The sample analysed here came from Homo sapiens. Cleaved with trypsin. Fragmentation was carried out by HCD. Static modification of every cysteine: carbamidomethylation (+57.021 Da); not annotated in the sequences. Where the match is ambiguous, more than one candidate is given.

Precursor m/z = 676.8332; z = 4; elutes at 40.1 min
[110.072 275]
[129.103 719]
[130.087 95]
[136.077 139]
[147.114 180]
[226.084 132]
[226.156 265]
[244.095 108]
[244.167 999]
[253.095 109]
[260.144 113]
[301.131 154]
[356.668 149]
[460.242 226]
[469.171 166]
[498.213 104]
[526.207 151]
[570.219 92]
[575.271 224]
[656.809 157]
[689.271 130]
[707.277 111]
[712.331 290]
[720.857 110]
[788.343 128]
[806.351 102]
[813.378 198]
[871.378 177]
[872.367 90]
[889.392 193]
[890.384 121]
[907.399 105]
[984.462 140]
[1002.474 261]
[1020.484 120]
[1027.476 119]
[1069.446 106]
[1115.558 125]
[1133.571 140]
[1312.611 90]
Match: ENYHYVTILMKGEVDVTHDSEPK
Assignment confidence: 99%
PTMs: none | Theoretical neutral mass: 2703.2850 Da | Cleavages seen: 15 of 22 | From protein: Nucleotide triphosphate diphosphatase NUDT15 (NUDT15, Q9NV35) | Measured neutral mass: 2703.304 Da | Order not fixed by the main ion series: E1-N2, Y3-Y5, G12-V14, D15-V16, S20-E21
Matched peaks:
m/z 110.072: imm. H
m/z 129.103: y(1)-H2O
m/z 130.087: y(1)-NH3
m/z 136.077: imm. Y
m/z 147.114: y(1)
m/z 226.084: b(2)-H2O
m/z 226.156: y(2)-H2O
m/z 244.095: b(2)
m/z 244.167: y(2)
m/z 253.095: int HD
m/z 260.144: int MK
m/z 301.131: int YH
m/z 356.668: y(6)^2
m/z 460.242: y(4)
m/z 469.171: int HDSE
m/z 526.207: b(4)-H2O
m/z 575.271: y(5)
m/z 656.809: y(12)^2
m/z 689.271: b(5)-H2O
m/z 707.277: b(5)
m/z 712.331: y(6)
m/z 720.857: y(13)^2
m/z 788.343: b(6)-H2O
m/z 806.351: b(6)
m/z 813.378: y(7)
m/z 889.392: b(7)-H2O
m/z 907.399: b(7)
m/z 1002.474: b(8)-H2O
m/z 1020.484: b(8)
m/z 1027.476: y(9)
m/z 1115.558: b(9)-H2O
m/z 1133.571: b(9)
m/z 1312.611: y(12)